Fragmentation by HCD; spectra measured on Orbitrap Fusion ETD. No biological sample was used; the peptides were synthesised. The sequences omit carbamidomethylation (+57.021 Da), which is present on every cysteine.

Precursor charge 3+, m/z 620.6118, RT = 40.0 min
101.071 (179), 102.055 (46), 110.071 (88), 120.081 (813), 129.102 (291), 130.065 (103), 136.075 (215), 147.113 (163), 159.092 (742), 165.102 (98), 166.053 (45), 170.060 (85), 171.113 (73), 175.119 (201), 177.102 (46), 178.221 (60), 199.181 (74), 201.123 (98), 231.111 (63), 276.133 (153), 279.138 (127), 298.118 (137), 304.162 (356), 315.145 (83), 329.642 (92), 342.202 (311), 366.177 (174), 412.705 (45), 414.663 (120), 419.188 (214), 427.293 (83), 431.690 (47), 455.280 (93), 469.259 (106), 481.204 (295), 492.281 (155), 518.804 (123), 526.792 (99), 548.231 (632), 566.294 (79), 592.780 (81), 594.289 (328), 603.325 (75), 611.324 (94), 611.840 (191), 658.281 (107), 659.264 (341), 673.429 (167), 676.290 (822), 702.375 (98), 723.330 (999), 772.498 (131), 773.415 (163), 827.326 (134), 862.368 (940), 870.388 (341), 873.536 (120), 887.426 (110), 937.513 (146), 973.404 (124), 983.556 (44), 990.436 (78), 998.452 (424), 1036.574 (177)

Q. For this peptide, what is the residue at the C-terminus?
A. R = arginine.

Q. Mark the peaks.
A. y1 at 175.12, y2 at 304.16, y3 at 419.19, y4 at 548.23, y5 at 676.29, y6 at 862.37, y6++ at 431.69, y7 at 990.44, b3 at 366.18, b4 at 481.20, b5 at 594.29, b6 at 723.33, b8 at 998.45, y5-H2O at 658.28, y5-NH3 at 659.26, y5-H2O++ at 329.64, y7-NH3 at 973.40, a2 at 201.12, a5 at 566.29, int(FQ) at 276.13, int(QW) at 315.15, Q immonium at 101.07, E immonium at 102.06, H immonium at 110.07, F immonium at 120.08, W immonium at 159.09

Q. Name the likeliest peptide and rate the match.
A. DIHDIEFQWQEDER - 0.99

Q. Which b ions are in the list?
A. b3, b4, b5, b6 and b8.

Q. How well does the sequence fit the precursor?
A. The expected m/z is 620.6113, making the error +0.7 ppm.